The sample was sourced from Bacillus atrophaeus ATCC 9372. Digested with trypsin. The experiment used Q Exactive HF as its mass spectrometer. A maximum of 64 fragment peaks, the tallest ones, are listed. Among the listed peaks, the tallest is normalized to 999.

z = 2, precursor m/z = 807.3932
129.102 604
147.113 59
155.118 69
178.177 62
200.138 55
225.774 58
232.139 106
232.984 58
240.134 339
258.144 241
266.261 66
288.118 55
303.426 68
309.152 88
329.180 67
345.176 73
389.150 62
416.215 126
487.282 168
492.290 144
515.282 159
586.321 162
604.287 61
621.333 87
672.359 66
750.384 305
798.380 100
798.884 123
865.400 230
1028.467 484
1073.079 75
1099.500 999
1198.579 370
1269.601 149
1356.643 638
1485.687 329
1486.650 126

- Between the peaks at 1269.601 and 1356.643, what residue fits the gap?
  gap=87.042; residue=serine (S); residue mass=87.032

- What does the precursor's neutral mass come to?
  1612.772 Da, from (m/z − 1.00728) × 2.

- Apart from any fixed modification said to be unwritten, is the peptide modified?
  No.

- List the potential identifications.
  1) KESAVAYDEEFLGR (0.99)

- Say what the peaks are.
  232.14 [y2], 240.13 [b2-18], 258.14 [b2], 288.12 [int(ESA)], 329.18 [int(SAVA)], 345.18 [b3], 416.22 [b4], 492.29 [y4], 515.28 [b5], 586.32 [b6], 621.33 [y5], 750.38 [y6], 798.38 [precursor-18^2+], 798.88 [precursor-17^2+], 865.40 [y7], 1028.47 [y8], 1099.50 [y9], 1198.58 [y10], 1269.60 [y11], 1356.64 [y12], 1485.69 [y13]

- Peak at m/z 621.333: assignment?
  m/z 621.333 is y5: the last 5 residues (EFLGR), charge 1+.

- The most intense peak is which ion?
  m/z 1099.500 corresponds to y9, i.e. the last 9 residues (AYDEEFLGR), charge 1+.